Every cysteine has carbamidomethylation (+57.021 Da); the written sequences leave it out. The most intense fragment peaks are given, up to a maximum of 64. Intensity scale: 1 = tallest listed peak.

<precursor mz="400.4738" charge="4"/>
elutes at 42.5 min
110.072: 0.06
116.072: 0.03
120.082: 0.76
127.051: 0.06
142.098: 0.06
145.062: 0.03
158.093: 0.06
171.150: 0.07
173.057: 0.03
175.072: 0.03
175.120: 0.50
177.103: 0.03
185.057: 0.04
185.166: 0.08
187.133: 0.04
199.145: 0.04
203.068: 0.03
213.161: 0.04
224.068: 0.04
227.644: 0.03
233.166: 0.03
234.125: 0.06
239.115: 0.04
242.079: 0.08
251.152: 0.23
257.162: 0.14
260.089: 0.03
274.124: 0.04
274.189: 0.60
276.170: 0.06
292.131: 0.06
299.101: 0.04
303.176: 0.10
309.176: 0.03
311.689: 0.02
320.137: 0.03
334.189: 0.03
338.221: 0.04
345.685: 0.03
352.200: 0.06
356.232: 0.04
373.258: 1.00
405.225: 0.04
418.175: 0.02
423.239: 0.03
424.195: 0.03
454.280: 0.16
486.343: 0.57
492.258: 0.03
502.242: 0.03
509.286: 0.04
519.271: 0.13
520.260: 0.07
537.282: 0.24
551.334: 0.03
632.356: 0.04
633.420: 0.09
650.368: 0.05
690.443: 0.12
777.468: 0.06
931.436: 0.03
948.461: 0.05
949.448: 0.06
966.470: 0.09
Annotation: 175.120 (y1), 274.189 (y2), 373.258 (y3), 187.133 (y3++), 486.343 (y4), 777.468 (y7), 251.152 (b2), 352.200 (b3), 423.239 (b4), 537.282 (b5), 650.368 (b6), 966.470 (b10), 158.093 (y1-NH3), 257.162 (y2-NH3), 356.232 (y3-NH3), 334.189 (b3-H2O), 405.225 (b4-H2O), 519.271 (b5-H2O), 520.260 (b5-NH3), 632.356 (b6-H2O), 345.685 (b7-NH3++), 948.461 (b10-H2O), 949.448 (b10-NH3), 509.286 (a5), 127.051 (int. SG-H2O), 145.062 (int. SG), 171.150 (int. VV-CO), 173.057 (int. GD), 175.072 (int. DS-CO), 185.057 (int. DS-H2O), 185.166 (int. LV-CO), 199.145 (int. VV), 203.068 (int. DS), 213.161 (int. LV), 239.115 (int. HT), 242.079 (int. GDS-H2O), 260.089 (int. GDS), 292.131 (int. SGF), 424.195 (int. HTAN), 110.072 (imm(H)), 120.082 (imm(F))
Ranking:
- LHTANLGDSGFLVVR (secure, 99%)
PTMs: none
Precursor mass error: +5.3 ppm
Explained intensity: 83%
Protein match: Protein phosphatase PTC7 homolog (PPTC7, Q8NI37)
Neutral mass: 1597.866 Da
Residues whose order the peaks leave open: L1-H2, G7-D8, S9-G10

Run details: Taxon: Homo sapiens. enzyme=trypsin. Fragmentation technique: HCD.